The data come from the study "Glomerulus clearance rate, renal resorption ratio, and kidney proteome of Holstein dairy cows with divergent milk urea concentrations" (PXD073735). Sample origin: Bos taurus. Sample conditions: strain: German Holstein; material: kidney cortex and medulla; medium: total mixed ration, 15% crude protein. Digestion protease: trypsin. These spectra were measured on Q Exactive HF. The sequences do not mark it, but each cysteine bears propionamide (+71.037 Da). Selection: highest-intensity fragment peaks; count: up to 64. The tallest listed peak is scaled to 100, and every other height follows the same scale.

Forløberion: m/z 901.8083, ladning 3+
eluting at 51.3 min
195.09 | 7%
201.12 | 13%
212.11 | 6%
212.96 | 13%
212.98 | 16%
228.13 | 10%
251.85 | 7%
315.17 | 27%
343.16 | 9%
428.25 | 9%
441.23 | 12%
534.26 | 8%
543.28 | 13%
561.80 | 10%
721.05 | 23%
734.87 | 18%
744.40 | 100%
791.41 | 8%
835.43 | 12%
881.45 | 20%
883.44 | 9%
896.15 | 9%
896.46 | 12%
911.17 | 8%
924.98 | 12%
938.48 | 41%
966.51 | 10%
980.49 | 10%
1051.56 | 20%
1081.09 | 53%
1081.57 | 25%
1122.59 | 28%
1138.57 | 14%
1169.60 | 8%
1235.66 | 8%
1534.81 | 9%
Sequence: SLNLDPSKTNVNGGAIALGHPLAGSGSR 0.90
Modified residues: none
Molecular formula: C114H191N37O39
Error: -2.6 ppm
Explained intensity: 74%
Measured neutral mass: 2702.403 Da
Order taken from the database: S1-L2, P6-K8, T9-V11, N12-A15, P21-L22, A23-R28
Annotation:
744.40 y8
1081.09 y23^2
938.48 y10
1122.59 y12
315.17 b3
1051.56 y11
881.45 y9
734.87 b15^2
1138.57 y24^2
201.12 b2
543.28 b5
924.98 y20^2
441.23 y9^2
561.80 y12^2
228.13 int(LN)
1534.81 y17
428.25 b4
896.15 precursor-17^3
343.16 int(NLD)
791.41 b16^2
534.26 y6
1169.60 b11
195.09 int(GH)